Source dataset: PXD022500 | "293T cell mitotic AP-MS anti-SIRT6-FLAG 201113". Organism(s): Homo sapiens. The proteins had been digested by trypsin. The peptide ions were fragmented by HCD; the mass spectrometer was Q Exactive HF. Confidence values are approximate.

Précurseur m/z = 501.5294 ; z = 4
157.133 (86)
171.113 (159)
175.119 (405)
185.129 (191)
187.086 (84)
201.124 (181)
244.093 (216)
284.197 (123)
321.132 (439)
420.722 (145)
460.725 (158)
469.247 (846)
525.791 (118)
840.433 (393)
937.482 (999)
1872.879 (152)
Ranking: {"IAVALEIGADLPSNHVIDR": 0.90}
Mods: none; Calculated monoisotopic mass: 2002.0847 Da; Matched intensity: 78%; Cleavages seen: 6 of 18; From protein: Protein arginine N-methyltransferase 5 (PRMT5, O14744); Residues: 202-220; Organism: Homo sapiens
Marked peaks: 175.119 -> y1 | 840.433 -> y7 | 420.722 -> y7 2+ | 937.482 -> y8 | 469.247 -> y8 2+ | 525.791 -> y9 2+ | 185.129 -> b2 | 284.197 -> b3 | 157.133 -> a2 | 171.113 -> int. AV | 244.093 -> int. GAD